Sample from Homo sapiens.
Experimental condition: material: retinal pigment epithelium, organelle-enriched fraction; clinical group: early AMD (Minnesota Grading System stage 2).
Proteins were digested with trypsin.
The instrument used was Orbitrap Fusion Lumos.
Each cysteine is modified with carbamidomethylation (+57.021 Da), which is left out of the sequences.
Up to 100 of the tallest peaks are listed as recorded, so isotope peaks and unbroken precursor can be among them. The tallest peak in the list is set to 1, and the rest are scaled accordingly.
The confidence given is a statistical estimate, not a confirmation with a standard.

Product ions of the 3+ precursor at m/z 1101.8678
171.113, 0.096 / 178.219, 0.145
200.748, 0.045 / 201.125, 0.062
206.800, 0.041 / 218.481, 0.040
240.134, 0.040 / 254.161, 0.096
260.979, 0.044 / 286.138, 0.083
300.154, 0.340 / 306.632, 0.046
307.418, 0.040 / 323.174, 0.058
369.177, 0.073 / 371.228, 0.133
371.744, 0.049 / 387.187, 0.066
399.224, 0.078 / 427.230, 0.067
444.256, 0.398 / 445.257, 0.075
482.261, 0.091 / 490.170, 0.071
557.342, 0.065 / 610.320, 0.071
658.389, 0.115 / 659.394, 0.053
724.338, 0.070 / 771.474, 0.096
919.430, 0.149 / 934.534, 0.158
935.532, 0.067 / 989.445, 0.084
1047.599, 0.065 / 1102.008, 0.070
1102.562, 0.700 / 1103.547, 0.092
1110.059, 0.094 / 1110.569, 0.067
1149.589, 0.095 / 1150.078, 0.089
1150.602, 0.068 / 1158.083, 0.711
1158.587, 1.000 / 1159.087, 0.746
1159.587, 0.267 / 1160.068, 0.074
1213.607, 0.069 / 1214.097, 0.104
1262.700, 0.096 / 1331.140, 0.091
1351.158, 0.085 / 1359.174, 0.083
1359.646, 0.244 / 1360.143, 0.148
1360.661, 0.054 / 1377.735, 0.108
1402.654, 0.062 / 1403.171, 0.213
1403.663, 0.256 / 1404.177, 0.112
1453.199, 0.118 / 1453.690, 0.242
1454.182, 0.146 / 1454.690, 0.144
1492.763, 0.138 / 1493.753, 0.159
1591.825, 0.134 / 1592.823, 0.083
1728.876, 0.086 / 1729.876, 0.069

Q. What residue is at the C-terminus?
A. Arginine, R.

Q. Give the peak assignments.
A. 444.256: y4, 557.342: y5 +I, 658.389: y6 +T, 771.474: y7 +L, 934.534: y8 +Y, 1262.700: y11 +TNL, 1377.735: y12 +D, 1492.763: y13 +D, 1591.825: y14 +V, 1728.876: y15 +H, 1158.083: y20++, 1359.174: y24++, 1402.654: y25++ +S, 1453.199: y26++ +T, 171.113: b2 +IG, 300.154: b3 +E, 399.224: b4 +V, 989.445: b10, 427.230: y4-NH3, 1149.589: y20-NH3++, 1213.607: y21-NH3++, 482.261: b5-H2O, 371.228: a4, 201.125: internal-VT, 286.138: internal-GEV, 323.174: internal-QPP, 387.187: internal-GEVT, 724.338: internal-PPQTYH, 445.257: y4 iso1, 659.394: y6 iso1, 935.532: y8 iso1, 1158.587: y20++ iso1, 1159.087: y20++ iso2, 1159.587: y20++ iso3, 1453.690: y26++ iso1, 1454.182: y26++ iso2, 1454.690: y26++ iso3, 1592.823: y14 iso1, 1729.876: y15 iso1

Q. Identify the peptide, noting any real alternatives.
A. IGEVTSGGCQPPQTYHVDDTNLYLTIPTAR (firm)

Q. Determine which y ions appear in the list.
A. y4, y5, y6, y7, y8, y11, y12, y13, y14, y15, y20, y24, y25 and y26.

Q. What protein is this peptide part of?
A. Retinol-binding protein 3 (RBP3, P10745), residues 1167 to 1196.

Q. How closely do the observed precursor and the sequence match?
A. The error is -1.9 ppm relative to the theoretical m/z of 1101.8699.